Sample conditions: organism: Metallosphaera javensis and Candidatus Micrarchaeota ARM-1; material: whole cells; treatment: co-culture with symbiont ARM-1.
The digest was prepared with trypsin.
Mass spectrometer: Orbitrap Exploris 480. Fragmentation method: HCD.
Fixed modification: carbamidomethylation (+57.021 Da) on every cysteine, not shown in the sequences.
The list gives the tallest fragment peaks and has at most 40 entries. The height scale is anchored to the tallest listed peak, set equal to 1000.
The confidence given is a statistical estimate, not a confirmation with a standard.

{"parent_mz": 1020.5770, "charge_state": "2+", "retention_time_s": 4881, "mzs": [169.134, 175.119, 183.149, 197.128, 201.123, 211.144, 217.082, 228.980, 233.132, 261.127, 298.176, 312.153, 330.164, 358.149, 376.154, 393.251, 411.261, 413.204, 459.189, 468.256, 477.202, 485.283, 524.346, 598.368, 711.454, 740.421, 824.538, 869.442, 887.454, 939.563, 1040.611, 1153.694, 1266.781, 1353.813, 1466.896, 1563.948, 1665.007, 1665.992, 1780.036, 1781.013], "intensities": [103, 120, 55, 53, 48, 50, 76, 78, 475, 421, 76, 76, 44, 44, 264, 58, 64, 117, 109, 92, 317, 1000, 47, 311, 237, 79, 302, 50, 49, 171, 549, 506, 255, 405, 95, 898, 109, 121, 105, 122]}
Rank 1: M[Oxidation]LDTPLSLITDILLPNVR - very strong, 99%
Calculated monoisotopic mass: 2039.1337 Da
Bonds covered: 14 of 17
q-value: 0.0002
What each peak is:
175.119 → y1
183.149 → internal-PL-CO
197.128 → b2-CH4SO
201.123 → internal-LS
211.144 → internal-PL
217.082 → internal-DT
233.132 → a2
261.127 → b2
298.176 → internal-PLS
312.153 → b3-CH4SO
330.164 → internal-LDT
376.154 → b3
411.261 → internal-PLSL
413.204 → b4-CH4SO
459.189 → b4-H2O
468.256 → y4-NH3
477.202 → b4
485.283 → y4
524.346 → internal-PLSLI
598.368 → y5
711.454 → y6
824.538 → y7
869.442 → b8-H2O
887.454 → b8
939.563 → y8
1040.611 → y9
1153.694 → y10
1266.781 → y11
1353.813 → y12
1466.896 → y13
1563.948 → y14
1665.007 → y15
1780.036 → y16